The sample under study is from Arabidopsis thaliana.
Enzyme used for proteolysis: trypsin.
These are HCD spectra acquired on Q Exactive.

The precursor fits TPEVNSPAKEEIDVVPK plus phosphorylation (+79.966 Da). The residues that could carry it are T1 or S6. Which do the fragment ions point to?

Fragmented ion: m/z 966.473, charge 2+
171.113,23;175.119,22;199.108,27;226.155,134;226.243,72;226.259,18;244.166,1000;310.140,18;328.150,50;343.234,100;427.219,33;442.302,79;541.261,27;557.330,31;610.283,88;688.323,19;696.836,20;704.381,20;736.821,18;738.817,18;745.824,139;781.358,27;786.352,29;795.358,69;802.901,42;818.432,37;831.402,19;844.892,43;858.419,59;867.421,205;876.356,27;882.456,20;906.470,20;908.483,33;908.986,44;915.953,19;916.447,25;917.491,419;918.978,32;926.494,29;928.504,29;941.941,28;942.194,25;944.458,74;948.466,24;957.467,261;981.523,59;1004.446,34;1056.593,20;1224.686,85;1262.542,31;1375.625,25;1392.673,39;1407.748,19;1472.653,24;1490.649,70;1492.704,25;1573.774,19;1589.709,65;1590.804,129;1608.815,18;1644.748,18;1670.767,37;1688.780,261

There is a fit between b3 at 328.150, y14 2+ at 802.901 and y15 2+ at 867.421 and S6, and none between b3 at 328.150, y14 2+ at 802.901 and y15 2+ at 867.421 and T1. TPEVNS[Phospho]PAKEEIDVVPK, with S6 as the site.

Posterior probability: 99%
Ion assignments:
y2 244.166
precursor-H3PO4 2+ 917.491
precursor-H2O 2+ 957.467
b15 1688.780
y15 2+ 867.421
b13 2+ 745.824
y2-H2O 226.155
b15-H3PO4 1590.804
y3 343.234
b6-H3PO4 610.283
y11 1224.686
y4 442.302
b13 1490.649
b14 2+ 795.358
b14 1589.709
y15-H2O 2+ 858.419
b3 328.150
b15 2+ 844.892
y14 2+ 802.901
b13-H3PO4 1392.673
b15-H2O 1670.767
y15-H3PO4 2+ 818.432
b9 1004.446
b4 427.219
b11 1262.542
y5 557.330
b14-H2O 2+ 786.352
y8 928.504
b2 199.108
b5 541.261
b8 876.356
y16 2+ 13C 916.447
b12 1375.625
a2 171.113
y9 1056.593
b9-H3PO4 906.470
b13-H3PO4 2+ 696.836
y13-H3PO4 2+ 704.381
y16 2+ 915.953
y13-H3PO4 1407.748
b13-H2O 2+ 736.821
b3-H2O 310.140